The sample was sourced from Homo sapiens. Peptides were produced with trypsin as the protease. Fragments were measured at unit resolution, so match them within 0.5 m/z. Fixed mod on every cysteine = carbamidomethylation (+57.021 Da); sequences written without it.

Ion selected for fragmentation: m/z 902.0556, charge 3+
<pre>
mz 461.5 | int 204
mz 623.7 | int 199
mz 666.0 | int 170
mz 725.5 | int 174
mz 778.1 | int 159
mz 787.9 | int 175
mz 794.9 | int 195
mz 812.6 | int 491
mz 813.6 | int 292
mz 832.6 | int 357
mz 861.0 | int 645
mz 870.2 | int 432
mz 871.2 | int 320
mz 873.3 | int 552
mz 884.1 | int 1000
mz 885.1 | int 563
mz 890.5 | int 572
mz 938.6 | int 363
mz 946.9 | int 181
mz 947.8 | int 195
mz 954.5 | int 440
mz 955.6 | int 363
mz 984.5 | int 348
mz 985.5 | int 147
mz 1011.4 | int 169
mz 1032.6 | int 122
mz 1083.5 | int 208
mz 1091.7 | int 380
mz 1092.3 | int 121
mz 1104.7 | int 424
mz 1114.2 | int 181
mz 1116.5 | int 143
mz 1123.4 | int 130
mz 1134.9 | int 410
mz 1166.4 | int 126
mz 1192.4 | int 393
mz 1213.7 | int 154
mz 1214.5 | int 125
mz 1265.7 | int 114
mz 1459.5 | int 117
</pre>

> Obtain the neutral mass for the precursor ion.
By the relation M = (m/z − 1.00728) × 3, M is 2703.145 Da.

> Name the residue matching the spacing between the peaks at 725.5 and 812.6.
Delta = 87.1; match: serine (S) (residue mass 87.0).

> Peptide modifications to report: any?
Yes; oxidation on M3 and oxidation on M14.

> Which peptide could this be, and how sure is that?
SSM(+15.99)DSCLYRVDENM(+15.99)TASTYSLNK
Posterior probability: 99%

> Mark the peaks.
461.5 (y4), 623.7 (y11^2), 666.0 (b11^2), 725.5 (y6), 794.9 (y14^2), 812.6 (y7), 813.6 (y7 iso1), 861.0 (b14^2), 873.3 (y15^2), 946.9 (b16^2), 954.5 (y16^2), 984.5 (y9), 985.5 (y9 iso1), 1011.4 (y17^2), 1116.5 (b9), 1134.9 (y19^2), 1166.4 (b20^2), 1192.4 (y20^2), 1213.7 (b21-H2O^2), 1265.7 (y21^2), 1459.5 (b12)

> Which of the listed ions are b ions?
b9, b11, b12, b14, b16 and b20.